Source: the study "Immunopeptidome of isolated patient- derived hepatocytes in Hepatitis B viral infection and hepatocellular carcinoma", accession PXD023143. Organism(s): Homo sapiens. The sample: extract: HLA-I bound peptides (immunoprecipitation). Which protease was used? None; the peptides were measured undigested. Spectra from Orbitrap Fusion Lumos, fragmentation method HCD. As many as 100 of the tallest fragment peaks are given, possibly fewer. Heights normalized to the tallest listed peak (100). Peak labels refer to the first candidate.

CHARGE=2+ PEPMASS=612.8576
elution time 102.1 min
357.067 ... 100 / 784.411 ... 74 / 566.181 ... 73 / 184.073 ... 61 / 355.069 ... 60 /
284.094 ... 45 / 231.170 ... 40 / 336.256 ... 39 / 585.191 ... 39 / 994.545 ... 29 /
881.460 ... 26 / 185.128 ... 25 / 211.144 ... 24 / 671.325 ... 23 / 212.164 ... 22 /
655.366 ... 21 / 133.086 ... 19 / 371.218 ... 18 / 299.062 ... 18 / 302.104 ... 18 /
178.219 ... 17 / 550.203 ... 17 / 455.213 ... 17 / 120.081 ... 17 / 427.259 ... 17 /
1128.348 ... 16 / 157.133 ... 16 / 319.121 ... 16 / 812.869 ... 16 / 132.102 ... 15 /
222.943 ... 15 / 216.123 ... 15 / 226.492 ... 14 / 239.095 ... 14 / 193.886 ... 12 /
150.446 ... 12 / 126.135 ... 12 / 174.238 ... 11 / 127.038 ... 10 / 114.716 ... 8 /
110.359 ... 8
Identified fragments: 132.10 [y1]; 231.17 [y2]; 185.13 [b2]; 427.26 [b4]; 655.37 [b6]; 784.41 [b7]; 881.46 [b8]; 994.55 [b9]; 157.13 [a2]; 455.21 [int. LDEP]
Peptide call: ALLELDEPLVL (confidence 0.99)
Modifications: none
Theoretical neutral mass: 1223.7013 Da
Precursor mass error: -0.5 ppm
Cleavages seen: 7 of 10
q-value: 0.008
Taxon: Homo sapiens
Neutral mass: 1223.701 Da
Residues whose order the peaks leave open: A1-L2, L3-E4, L5-D6